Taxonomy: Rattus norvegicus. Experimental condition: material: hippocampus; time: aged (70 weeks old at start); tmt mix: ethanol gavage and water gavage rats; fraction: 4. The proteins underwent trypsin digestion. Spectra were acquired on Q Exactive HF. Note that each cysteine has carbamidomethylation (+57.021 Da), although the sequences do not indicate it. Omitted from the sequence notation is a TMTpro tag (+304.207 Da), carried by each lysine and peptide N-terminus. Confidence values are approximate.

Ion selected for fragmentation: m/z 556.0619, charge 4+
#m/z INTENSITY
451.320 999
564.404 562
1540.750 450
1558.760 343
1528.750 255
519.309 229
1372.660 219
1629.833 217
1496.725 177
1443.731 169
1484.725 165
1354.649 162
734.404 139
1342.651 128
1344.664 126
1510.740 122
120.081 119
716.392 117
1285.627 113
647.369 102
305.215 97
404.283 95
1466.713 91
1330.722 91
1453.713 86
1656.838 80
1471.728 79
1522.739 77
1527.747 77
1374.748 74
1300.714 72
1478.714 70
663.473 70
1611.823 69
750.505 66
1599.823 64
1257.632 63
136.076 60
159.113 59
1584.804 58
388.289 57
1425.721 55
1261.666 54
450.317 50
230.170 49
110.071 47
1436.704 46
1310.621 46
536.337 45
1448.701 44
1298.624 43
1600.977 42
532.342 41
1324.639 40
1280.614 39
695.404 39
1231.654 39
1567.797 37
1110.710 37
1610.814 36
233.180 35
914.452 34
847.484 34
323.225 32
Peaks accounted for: 305.215 -> tag ion; 404.283 -> b1; 451.320 -> y1; 519.309 -> b2; 564.404 -> y2; 647.369 -> b3; 663.473 -> y3; 716.392 -> b4-18; 734.404 -> b4; 750.505 -> y4; 847.484 -> b5; 1257.632 -> a9; 1261.666 -> y9; 1285.627 -> b9; 1344.664 -> a10; 1354.649 -> b10-18; 1372.660 -> b10; 1374.748 -> y10; 1443.731 -> a11; 1453.713 -> b11-18; 1471.728 -> b11; 1540.750 -> b12-18; 1558.760 -> b12
Peptide: VDQSILTGESVSVIK and a calcium ion in place of two protons (+37.947 Da), position not fixed by the fragments
Certainty: highly likely
Measured neutral mass: 2220.218 Da